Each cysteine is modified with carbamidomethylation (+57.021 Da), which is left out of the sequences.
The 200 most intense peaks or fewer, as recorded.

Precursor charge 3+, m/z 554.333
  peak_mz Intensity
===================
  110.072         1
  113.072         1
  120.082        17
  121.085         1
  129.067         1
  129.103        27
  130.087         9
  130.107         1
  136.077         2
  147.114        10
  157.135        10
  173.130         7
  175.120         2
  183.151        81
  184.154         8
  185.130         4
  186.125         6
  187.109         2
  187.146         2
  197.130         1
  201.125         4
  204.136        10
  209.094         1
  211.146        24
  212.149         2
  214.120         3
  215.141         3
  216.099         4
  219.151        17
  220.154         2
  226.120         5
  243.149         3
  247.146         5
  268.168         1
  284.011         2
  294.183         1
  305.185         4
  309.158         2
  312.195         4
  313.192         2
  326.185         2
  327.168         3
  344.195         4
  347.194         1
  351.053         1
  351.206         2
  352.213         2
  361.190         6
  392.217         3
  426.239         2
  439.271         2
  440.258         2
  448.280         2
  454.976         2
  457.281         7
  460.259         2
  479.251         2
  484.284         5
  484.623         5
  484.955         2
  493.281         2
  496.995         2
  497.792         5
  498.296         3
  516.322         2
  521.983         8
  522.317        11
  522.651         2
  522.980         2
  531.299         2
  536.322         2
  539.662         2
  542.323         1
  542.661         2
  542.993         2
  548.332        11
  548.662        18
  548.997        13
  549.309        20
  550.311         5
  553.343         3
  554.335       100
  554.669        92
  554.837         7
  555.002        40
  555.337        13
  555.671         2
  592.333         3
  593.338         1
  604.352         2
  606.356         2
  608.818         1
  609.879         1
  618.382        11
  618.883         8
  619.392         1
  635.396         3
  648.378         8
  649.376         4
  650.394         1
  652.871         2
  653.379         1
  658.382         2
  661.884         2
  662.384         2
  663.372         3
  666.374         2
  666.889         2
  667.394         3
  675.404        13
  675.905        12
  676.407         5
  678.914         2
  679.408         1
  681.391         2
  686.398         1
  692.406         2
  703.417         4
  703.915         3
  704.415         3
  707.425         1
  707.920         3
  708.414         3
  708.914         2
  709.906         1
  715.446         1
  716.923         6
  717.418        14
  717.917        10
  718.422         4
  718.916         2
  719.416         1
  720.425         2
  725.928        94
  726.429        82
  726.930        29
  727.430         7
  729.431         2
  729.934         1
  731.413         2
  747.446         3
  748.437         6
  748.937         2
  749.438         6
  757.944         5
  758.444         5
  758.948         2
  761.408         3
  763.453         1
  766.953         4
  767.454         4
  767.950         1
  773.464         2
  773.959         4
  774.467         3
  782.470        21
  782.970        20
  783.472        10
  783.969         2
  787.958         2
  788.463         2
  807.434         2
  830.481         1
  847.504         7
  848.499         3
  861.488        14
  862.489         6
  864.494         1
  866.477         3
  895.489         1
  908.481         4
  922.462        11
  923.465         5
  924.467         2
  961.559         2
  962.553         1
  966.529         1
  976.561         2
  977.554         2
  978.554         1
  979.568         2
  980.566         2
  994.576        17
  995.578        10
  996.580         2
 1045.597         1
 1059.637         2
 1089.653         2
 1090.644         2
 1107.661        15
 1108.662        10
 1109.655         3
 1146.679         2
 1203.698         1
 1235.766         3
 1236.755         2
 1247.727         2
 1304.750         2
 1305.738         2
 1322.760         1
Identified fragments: 120.082 -> imm. F, 121.085 -> imm. F isotope, 129.103 -> y1-H2O, 130.087 -> y1-NH3, 130.107 -> y1-H2O isotope, 147.114 -> y1, 173.130 -> LS-CO internal, 183.151 -> a2, 184.154 -> a2 isotope, 186.125 -> y2-H2O, 187.109 -> y2-NH3, 187.146 -> IT-CO internal, 197.130 -> IT-H2O internal, 201.125 -> LS internal, 204.136 -> y2, 211.146 -> b2, 212.149 -> b2 isotope, 215.141 -> IT internal, 216.099 -> TN internal, 219.151 -> FV-CO internal, 220.154 -> FV-CO internal isotope, 243.149 -> NK internal, 247.146 -> FV internal, 294.183 -> b3-H2O, 305.185 -> y3, 312.195 -> b3, 326.185 -> TNK-H2O internal, 344.195 -> TNK internal, 392.217 -> y4, 426.239 -> b4, 448.280 -> b8-H2O 2+, 457.281 -> b8 2+, 479.251 -> y5, 497.792 -> y9 2+, 498.296 -> y9 2+ isotope, 521.983 -> y14 3+, 522.317 -> y14 3+ isotope, 522.651 -> y14 3+ 2nd isotope, 522.980 -> y14 3+ 3rd isotope, 536.322 -> b5-H2O, 548.332 -> precursor-H2O 3+, 548.662 -> precursor-NH3 3+, 548.997 -> precursor-NH3 3+ isotope, 554.335 -> precursor 3+, 554.669 -> precursor 3+ isotope, 555.002 -> precursor 3+ 2nd isotope, 555.337 -> precursor 3+ 3rd isotope, 592.333 -> y6, 593.338 -> y6 isotope, 618.382 -> y11 2+, 618.883 -> y11 2+ isotope, 635.396 -> b11 2+, 650.394 -> b6-NH3, 666.889 -> y12-NH3 2+, 667.394 -> y12-NH3 2+ isotope, 675.404 -> y12 2+, 675.905 -> y12 2+ isotope, 676.407 -> y12 2+ 2nd isotope, 678.914 -> b12 2+, 716.923 -> y13-H2O 2+, 717.418 -> y13-NH3 2+, 717.917 -> y13-NH3 2+ isotope, 718.422 -> y13-NH3 2+ 2nd isotope, 720.425 -> b13-H2O 2+, 725.928 -> y13 2+, 726.429 -> y13 2+ isotope, 726.930 -> y13 2+ 2nd isotope, 727.430 -> y13 2+ 3rd isotope, 729.431 -> b13 2+, 729.934 -> b13 2+ isotope, 731.413 -> y7-NH3, 748.437 -> y7, 749.438 -> b14-NH3 2+, 757.944 -> b14 2+, 758.444 -> b14 2+ isotope, 758.948 -> b14 2+ 2nd isotope, 773.464 -> y14-H2O 2+, 773.959 -> y14-NH3 2+, 774.467 -> y14-NH3 2+ isotope, 782.470 -> y14 2+, 782.970 -> y14 2+ isotope, 783.472 -> y14 2+ 2nd isotope, 783.969 -> y14 2+ 3rd isotope, 830.481 -> y8-NH3, 847.504 -> y8, 976.561 -> y9-H2O, 994.576 -> y9, 995.578 -> y9 isotope, 996.580 -> y9 2nd isotope, 1089.653 -> y10-H2O, 1090.644 -> y10-NH3, 1107.661 -> y10, 1108.662 -> y10 isotope, 1235.766 -> y11
Interpretation: PITNKLFVRLSSTGK
Conf.: very strong, 99%
Mods: none | Molecular formula: C75H129N21O21 | Matched intensity: 79% | Bonds covered: 14 of 14 | From protein: BTB/POZ domain-containing protein KCTD3 (KCTD3, Q9Y597) | Protein's organism: Homo sapiens | Observed mass: 1659.977 Da | Order not shown by the fragments: none

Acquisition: Organism(s): Homo sapiens. The fragments were produced by HCD.